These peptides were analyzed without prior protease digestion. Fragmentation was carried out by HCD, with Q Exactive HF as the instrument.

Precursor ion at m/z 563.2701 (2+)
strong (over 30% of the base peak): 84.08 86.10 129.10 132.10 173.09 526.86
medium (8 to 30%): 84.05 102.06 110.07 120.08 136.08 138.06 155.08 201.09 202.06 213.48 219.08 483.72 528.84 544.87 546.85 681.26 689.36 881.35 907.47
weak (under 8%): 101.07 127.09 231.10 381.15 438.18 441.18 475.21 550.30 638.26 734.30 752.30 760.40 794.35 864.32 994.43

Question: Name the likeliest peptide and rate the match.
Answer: AEDNAHNEIL - very strong

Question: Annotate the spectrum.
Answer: 84.05 (immonium E-H2O), 86.10 (immonium L/I), 102.06 (immonium E), 110.07 (immonium H), 132.10 (y1), 173.09 (a2), 201.09 (b2), 381.15 (HNE internal), 438.18 (DNAH internal), 441.18 (b8^2), 638.26 (b6), 734.30 (b7-H2O), 752.30 (b7), 864.32 (b8-NH3), 881.35 (b8), 994.43 (b9)

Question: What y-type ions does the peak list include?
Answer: y1.